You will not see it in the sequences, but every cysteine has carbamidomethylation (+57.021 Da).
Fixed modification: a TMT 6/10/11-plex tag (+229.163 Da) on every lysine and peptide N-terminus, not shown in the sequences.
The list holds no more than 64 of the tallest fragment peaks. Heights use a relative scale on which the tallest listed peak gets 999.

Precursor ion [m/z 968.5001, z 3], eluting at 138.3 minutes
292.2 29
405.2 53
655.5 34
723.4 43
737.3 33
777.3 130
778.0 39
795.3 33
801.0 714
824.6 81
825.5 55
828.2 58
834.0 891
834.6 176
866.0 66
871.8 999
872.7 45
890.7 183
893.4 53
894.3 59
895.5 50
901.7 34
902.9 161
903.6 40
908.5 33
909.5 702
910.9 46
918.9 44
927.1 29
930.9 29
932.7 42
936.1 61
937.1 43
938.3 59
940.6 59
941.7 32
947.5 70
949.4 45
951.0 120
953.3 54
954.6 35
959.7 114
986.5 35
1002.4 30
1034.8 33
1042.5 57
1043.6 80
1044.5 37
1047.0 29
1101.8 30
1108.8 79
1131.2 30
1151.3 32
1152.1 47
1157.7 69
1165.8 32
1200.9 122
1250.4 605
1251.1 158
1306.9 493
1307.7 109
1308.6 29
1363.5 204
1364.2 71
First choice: SGSKFPVFNMSYNPAENAVLLC (confidence 0.75)
Fragment matches: 292.2 is y2, 405.2 is y3, 986.5 is y9, 777.3 is b10++, 902.9 is b12++, 959.7 is b13++, 1200.9 is b18++, 1250.4 is b19++, 1306.9 is b20++, 1363.5 is b21++, 947.5 is b5-H2O

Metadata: The sample analysed here came from Homo sapiens. Sample details: fraction: 5. Peptides were produced with trypsin as the protease. Peptides were fragmented with CID and the spectra were recorded on Orbitrap Fusion Lumos. MS2 resolution: low (0.5 m/z tolerance).